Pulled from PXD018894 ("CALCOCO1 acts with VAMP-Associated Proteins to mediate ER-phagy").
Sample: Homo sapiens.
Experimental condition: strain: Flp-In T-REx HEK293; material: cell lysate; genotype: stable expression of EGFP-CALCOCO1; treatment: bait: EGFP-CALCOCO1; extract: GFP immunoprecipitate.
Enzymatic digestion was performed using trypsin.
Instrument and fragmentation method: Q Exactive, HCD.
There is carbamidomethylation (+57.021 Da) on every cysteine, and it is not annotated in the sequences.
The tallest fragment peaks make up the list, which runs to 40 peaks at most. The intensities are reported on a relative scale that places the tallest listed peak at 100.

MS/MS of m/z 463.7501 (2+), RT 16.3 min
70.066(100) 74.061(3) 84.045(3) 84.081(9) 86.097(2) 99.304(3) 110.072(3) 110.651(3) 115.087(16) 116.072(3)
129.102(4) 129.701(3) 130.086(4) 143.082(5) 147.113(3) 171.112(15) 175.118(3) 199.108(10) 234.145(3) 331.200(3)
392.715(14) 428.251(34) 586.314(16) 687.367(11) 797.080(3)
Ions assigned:
mz,ion
147.113,y1 +K
234.145,y2 +S
331.200,y3 +P
428.251,y4 +P
687.367,y7 +TSA
392.715,y8++ +P
143.082,b2 +AA
129.102,y1-H2O
130.086,y1-NH3
115.087,a2
171.112,int. PT-CO
199.108,int. PT
70.066,imm P
74.061,imm T
84.081,imm K-NH3
Best hit: AAPTSAPPSK
P(correct): 99%
Chemical formula: C40H67N11O14
Theoretical neutral mass: 925.4869 Da
Mass error: -1.3 ppm
From protein: Protein Red (IK, Q13123)
Species: Homo sapiens
Order taken from the database: T4-A6